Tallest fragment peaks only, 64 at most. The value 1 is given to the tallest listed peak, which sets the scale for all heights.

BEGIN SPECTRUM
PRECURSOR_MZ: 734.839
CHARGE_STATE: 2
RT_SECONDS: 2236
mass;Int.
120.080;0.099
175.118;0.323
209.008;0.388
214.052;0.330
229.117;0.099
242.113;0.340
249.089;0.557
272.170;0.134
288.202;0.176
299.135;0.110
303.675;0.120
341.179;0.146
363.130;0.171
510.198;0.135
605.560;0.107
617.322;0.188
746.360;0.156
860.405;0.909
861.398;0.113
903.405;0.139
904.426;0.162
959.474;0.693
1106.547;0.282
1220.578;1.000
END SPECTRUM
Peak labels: 120.080 (immonium F); 175.118 (y1); 249.089 (b2); 288.202 (y2); 299.135 (b3-CH4SO); 363.130 (b3); 510.198 (b4); 617.322 (y5); 746.360 (y6); 860.405 (y7); 959.474 (y8); 1106.547 (y9); 1220.578 (y10)
Top candidate: TM[Oxidation]NFVNEAEEIR
Estimated confidence: 50%
Runners-up: TM[Oxidation]NFVNEAEELR, probability 50%

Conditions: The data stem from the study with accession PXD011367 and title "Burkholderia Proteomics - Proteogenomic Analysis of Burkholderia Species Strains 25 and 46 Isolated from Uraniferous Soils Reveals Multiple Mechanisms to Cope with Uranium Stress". Sampled organism(s): Burkholderia sp. H5.7(2011). Experimental condition: strain: SRS-46; genome: SAMN08567954; material: cells; treatment: uranyl nitrate; dose: 1000 µM uranium; time: 1 day; medium: 4 M medium with 0.04% yeast extract. The digestion used trypsin. Acquired on Q Exactive.